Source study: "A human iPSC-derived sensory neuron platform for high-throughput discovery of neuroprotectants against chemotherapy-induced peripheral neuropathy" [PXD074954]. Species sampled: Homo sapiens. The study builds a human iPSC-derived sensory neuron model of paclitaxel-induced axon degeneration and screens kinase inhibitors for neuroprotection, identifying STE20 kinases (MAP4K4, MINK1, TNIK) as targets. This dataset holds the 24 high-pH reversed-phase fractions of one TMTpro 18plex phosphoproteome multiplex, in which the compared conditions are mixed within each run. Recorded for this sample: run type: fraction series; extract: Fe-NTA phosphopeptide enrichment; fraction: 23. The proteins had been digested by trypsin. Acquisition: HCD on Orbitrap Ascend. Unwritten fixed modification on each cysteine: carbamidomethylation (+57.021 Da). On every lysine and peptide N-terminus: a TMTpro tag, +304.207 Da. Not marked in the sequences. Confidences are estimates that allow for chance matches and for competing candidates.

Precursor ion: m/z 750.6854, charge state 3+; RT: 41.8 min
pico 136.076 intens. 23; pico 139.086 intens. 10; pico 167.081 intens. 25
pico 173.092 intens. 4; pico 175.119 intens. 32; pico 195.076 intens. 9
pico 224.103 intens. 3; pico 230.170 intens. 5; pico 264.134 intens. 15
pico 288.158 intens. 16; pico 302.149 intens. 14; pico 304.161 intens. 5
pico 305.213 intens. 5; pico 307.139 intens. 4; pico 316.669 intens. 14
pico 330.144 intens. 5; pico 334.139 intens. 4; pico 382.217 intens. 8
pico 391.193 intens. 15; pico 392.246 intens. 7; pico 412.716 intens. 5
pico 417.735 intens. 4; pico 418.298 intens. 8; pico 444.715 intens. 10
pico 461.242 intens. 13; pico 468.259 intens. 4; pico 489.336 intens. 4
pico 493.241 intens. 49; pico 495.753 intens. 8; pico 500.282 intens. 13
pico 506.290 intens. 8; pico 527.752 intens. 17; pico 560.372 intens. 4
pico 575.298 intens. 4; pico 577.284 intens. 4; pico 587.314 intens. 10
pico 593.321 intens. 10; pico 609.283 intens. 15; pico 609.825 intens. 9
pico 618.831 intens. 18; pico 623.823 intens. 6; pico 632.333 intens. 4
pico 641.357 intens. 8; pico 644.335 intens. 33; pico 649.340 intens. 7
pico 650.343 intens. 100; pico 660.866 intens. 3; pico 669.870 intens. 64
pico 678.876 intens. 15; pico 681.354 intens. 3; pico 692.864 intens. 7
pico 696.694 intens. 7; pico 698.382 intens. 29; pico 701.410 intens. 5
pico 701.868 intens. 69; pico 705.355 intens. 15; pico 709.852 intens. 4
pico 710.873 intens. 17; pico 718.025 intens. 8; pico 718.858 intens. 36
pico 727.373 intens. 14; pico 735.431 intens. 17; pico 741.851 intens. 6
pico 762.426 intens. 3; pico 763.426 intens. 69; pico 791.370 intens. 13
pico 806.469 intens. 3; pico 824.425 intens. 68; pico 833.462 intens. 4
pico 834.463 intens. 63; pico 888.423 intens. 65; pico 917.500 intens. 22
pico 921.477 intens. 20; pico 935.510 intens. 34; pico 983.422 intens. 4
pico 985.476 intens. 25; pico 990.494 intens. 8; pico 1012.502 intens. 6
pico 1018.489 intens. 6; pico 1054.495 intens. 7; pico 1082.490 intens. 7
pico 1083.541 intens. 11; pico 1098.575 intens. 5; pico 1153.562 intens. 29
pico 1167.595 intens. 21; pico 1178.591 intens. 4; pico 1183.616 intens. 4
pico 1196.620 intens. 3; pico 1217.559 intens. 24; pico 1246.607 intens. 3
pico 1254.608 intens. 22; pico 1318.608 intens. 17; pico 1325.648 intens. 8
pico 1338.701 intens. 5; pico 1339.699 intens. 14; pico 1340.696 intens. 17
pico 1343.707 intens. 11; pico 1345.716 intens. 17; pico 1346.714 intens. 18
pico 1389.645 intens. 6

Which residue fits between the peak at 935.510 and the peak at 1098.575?
The separation is 163.065, consistent with tyrosine (Y) at residue mass 163.063.

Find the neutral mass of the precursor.
2249.034 Da, calculated as (m/z − 1.00728) × 3.

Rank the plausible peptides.
SNSGLATYS(ph)PPM(ox)GPVSER
Confidence: 99%

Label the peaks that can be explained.
y1+ +R = 175.12, y2+ +E = 304.16, y3+ +S = 391.19, y5+ +PV = 587.31, y6+ +G = 644.34, y7+ +M(ox) = 791.37, y8+ +P = 888.42, y8++ = 444.72, y9+ +P = 985.48, y9++ = 493.24, b1+ +S = 392.25, b2+ +N = 506.29, b3+ +S = 593.32, b4+ +G = 650.34, b5+ +L = 763.43, b6+ +A = 834.46, b7+ +T = 935.51, b8+ +Y = 1098.58, y7-CH4SO+ = 727.37, y8-CH4SO+ = 824.43, y8-CH4SO++ = 412.72, y9-CH4SO+ = 921.48, y9-CH4SO++ = 461.24, y10-H3PO4+ = 1054.50, y10-H3PO4++ = 527.75, y11-H3PO4+ = 1217.56, y11-H3PO4++ = 609.28, y12-H3PO4+ = 1318.61, y13-H3PO4+ = 1389.65, b4-H2O+ = 632.33, b7-H2O+ = 917.50, b9-H3PO4+ = 1167.60, a5+ = 735.43, a6+ = 806.47, parent-H3PO4+++ = 718.03, internal AT = 173.09, immonium Y = 136.08, tag ion = 305.21

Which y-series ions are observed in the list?
y1, y2, y3, y5, y6, y7, y8 and y9.

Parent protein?
Neurofibromin (NF1, P21359), residues 856 to 873.

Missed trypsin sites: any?
Missed sites: 0.

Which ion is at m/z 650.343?
At m/z 650.343: b4+, corresponding to the first 4 residues (SNSG), charge 1+.